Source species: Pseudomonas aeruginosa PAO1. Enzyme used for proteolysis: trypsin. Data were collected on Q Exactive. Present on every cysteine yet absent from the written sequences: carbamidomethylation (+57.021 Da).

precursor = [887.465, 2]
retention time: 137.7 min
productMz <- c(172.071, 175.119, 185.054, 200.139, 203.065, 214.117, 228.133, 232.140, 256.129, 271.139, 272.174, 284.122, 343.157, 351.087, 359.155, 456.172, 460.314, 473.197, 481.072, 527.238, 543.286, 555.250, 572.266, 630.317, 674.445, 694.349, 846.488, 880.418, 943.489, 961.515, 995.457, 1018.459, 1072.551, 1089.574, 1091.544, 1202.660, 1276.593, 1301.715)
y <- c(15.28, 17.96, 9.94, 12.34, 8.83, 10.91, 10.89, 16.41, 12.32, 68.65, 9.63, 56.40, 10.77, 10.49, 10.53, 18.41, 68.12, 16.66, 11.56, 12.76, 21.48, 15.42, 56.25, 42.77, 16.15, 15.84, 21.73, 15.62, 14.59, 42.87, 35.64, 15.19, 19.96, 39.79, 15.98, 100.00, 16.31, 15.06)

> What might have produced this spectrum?
DSVGNVLQDGDTITVIK (0.99)

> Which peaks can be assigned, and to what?
172.071,internal GN
185.054,b2-H2O
203.065,b2
214.117,internal NV
271.139,internal VGN
284.122,b3-H2O
359.155,b4
456.172,b5-NH3
460.314,y4
473.197,b5
572.266,b6
674.445,y6
846.488,y8
961.515,y9
1072.551,y10-NH3
1089.574,y10
1202.660,y11
1301.715,y12